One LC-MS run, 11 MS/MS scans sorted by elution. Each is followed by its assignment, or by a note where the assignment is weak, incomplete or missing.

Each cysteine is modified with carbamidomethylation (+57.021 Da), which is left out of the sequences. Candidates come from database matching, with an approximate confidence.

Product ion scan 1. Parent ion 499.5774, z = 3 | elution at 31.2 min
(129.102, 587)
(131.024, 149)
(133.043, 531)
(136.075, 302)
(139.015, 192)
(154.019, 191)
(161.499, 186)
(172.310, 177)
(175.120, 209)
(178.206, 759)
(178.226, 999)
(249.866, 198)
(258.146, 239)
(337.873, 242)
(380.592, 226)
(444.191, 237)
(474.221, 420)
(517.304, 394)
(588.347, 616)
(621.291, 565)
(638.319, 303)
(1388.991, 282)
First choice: KTDEFCQAK[GG]QK
Assignment confidence: probable, 90%
Could also be: none close
Chemical formula: C62H101N19O22S | Theoretical neutral mass: 1495.7089 Da | Explained intensity: 42% | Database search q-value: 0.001 | Measured neutral mass: 1495.710 Da
Fragment annotation:
129.102,y1-H2O
133.043,C(cam) immonium
258.146,y2-NH3
474.221,b4
517.304,y3
588.347,y4
621.291,b5

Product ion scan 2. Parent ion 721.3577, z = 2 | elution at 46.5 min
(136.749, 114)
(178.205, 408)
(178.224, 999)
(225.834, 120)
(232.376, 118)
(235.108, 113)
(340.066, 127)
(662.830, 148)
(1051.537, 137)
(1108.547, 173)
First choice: SFVGK[GG]QFSANDK
Assignment confidence: likely, 80%
Could also be: SFVGKQFSANDK[GG], unlikely, 10%
Measured neutral mass: 1440.701 Da
Fragment annotation (best match):
235.108,b2
1051.537,y8
1108.547,y9

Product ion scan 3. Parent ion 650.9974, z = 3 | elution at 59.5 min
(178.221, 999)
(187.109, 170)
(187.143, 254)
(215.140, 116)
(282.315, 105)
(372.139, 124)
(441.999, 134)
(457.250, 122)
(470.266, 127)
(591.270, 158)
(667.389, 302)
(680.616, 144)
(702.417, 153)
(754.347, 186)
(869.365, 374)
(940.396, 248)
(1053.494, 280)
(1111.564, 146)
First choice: ITELK[GG]AQLADYSDQNK
Assignment confidence: probable, 90%
Could also be: none close
Chemical formula: C83H135N23O31 | Theoretical neutral mass: 1949.9694 Da | Explained intensity: 39% | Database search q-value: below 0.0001 | Measured neutral mass: 1949.970 Da
Fragment annotation:
187.143,a2
215.140,b2
591.270,y5
754.347,y6
869.365,y7
940.396,y8
1053.494,y9

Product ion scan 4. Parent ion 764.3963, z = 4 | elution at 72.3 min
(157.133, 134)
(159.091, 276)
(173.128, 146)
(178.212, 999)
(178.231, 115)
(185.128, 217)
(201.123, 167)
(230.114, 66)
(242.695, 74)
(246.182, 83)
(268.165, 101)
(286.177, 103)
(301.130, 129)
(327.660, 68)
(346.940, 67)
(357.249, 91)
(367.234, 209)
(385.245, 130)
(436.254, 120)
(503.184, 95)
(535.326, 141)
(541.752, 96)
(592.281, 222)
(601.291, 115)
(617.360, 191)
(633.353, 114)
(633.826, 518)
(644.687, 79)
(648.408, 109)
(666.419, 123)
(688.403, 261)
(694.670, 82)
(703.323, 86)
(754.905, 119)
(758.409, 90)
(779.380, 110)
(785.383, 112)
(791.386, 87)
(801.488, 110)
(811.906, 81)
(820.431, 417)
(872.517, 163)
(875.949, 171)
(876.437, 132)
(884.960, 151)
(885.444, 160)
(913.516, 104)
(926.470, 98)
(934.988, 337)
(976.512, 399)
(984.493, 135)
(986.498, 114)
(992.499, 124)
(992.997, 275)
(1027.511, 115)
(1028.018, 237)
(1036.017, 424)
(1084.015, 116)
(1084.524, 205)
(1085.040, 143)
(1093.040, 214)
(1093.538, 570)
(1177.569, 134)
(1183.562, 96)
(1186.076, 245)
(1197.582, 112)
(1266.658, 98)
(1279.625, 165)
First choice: LATVISVWNSDTQNPYHQQALAEK[GG]VK
Assignment confidence: probable, 90%
Could also be: LATVISVWNSDTQNPYHQQALAEKVK[GG], unlikely, 10%
Chemical formula: C135H212N38O43 | Theoretical neutral mass: 3053.5570 Da | Explained intensity: 50% | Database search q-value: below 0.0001 | Measured neutral mass: 3053.556 Da
Fragment annotation (best match):
157.133,a2
159.091,W immonium
173.128,TV-CO internal
185.128,b2
201.123,TV internal
230.114,TQ internal
246.182,y2
268.165,b3-H2O
286.177,b3
301.130,WN internal
357.249,a4
367.234,b4-H2O
385.245,b4
617.360,y4
633.353,y10²⁺
666.419,b7-H2O
688.403,y5
754.905,y12-NH3²⁺
801.488,y6
820.431,y13²⁺
872.517,y7
875.949,y14-NH3²⁺
926.470,y15-NH3²⁺
934.988,y15²⁺
992.499,y16²⁺
992.997,y16²⁺+i
1027.511,y17-NH3²⁺
1028.018,y17-NH3²⁺+i
1036.017,y17²⁺
1084.524,y18-NH3²⁺
1093.040,y18²⁺
1177.569,y19-NH3²⁺
1186.076,y19²⁺

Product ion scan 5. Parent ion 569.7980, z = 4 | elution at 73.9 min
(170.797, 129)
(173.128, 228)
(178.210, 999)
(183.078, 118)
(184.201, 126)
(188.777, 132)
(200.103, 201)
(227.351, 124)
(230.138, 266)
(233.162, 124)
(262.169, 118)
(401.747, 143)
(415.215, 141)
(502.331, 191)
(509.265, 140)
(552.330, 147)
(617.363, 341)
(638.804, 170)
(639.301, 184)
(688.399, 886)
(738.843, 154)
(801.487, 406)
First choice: AQGWQGLKEYDQALADLK[GG]K
Assignment confidence: probable, 90%
Could also be: none close
Chemical formula: C101H158N28O32 | Theoretical neutral mass: 2275.1597 Da | Explained intensity: 51% | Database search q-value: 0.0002 | Measured neutral mass: 2275.163 Da
Fragment annotation:
183.078,b2-NH3
200.103,b2
230.138,y5³⁺
502.331,y3
617.363,y4
638.804,b11²⁺
639.301,b11²⁺+i
688.399,y5
801.487,y6

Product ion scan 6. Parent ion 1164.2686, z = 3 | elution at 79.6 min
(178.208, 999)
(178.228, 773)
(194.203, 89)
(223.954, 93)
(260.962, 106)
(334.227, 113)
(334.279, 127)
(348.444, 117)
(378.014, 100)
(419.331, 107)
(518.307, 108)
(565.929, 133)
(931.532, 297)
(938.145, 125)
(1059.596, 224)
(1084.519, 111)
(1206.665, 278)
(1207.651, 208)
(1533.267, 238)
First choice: LLSLVDSAGQRDETGNNSVQTVFQGTLAATK[GG]R
Assignment confidence: possible, 60%
Could also be: none close
Measured neutral mass: 3489.784 Da
Fragment annotation:
518.307,y3
931.532,y8
1059.596,y9
1084.519,b21-H2O²⁺
1206.665,y10

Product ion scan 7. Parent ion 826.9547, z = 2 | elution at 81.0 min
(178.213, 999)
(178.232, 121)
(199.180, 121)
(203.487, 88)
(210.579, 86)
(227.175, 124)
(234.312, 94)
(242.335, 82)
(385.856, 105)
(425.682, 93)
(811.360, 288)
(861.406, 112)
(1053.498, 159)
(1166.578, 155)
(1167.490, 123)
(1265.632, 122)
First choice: LLLFLK[GG]GFSESER
Assignment confidence: probable, 90%
Could also be: none close
Chemical formula: C76H121N19O22 | Theoretical neutral mass: 1651.8934 Da | Explained intensity: 30% | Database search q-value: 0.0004 | Measured neutral mass: 1651.895 Da
Fragment annotation:
199.180,a2
227.175,b2
811.360,y7
1053.498,y8
1166.578,y9

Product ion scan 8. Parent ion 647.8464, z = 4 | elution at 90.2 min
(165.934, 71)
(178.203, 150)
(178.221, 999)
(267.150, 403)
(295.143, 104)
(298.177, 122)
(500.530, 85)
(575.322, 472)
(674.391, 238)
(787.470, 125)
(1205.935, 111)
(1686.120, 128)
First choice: FFEMIENHPLSTK[GG]LLVPSLMK
Assignment confidence: possible, 60%
Could also be: none close
Measured neutral mass: 2587.356 Da
Fragment annotation:
267.150,a2
295.143,b2
298.177,PLS internal
575.322,y5
674.391,y6
787.470,y7

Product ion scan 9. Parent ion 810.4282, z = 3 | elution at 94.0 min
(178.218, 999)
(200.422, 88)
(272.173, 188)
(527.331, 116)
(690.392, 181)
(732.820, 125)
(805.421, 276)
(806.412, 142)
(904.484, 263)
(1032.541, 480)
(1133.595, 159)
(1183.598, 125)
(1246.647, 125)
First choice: EENAK[GG]AALLELTGAVDYAAIPR
Assignment confidence: probable, 90%
Could also be: none close
Chemical formula: C106H173N29O36 | Theoretical neutral mass: 2428.2598 Da | Explained intensity: 55% | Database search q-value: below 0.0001 | Measured neutral mass: 2428.263 Da
Fragment annotation:
272.173,y2
527.331,y5
690.392,y6
805.421,y7
904.484,y8
1032.541,y10
1133.595,y11
1183.598,b10

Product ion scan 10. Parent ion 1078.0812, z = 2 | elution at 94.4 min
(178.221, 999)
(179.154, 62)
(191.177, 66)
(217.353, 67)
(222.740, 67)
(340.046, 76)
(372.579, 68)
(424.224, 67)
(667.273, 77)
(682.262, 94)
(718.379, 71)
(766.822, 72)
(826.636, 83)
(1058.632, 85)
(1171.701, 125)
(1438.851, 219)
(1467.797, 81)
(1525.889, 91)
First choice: NAGNCLSPAVIVGLLK[GG]EASK
Assignment confidence: possible, 50%
Could also be: NAGNCLSPAVIVGLLKEASK[GG], unlikely, 10%
Measured neutral mass: 2154.148 Da
Fragment annotation (best match):
1058.632,y9
1171.701,y10
1438.851,y13
1525.889,y14

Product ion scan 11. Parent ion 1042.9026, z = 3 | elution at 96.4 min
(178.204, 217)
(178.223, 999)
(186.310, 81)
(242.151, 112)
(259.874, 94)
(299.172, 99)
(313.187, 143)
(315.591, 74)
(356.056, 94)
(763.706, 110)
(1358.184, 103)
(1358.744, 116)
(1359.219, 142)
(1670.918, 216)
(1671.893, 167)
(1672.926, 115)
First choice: AIGAVPLIQGEYMIPCEK[GG]VSTLPAITLK
Assignment confidence: unlikely, 30%
Could also be: AIGAVPLIQGEYMIPCEKVSTLPAITLK[GG], unlikely, 25%
Measured neutral mass: 3125.686 Da
Fragment annotation (best match):
242.151,b3
313.187,b4
1670.918,y14

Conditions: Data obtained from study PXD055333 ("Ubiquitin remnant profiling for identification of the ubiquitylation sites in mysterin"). Sampled organism(s): Homo sapiens. Recorded for this sample: strain: HEK293T; material: cells; genotype: mysterin RZ finger mutant (H4509A) overexpression; extract: K-ε-GG ubiquitin remnant peptide enrichment. Digestion: trypsin. MS/MS on Orbitrap Fusion Lumos, fragmentation by HCD.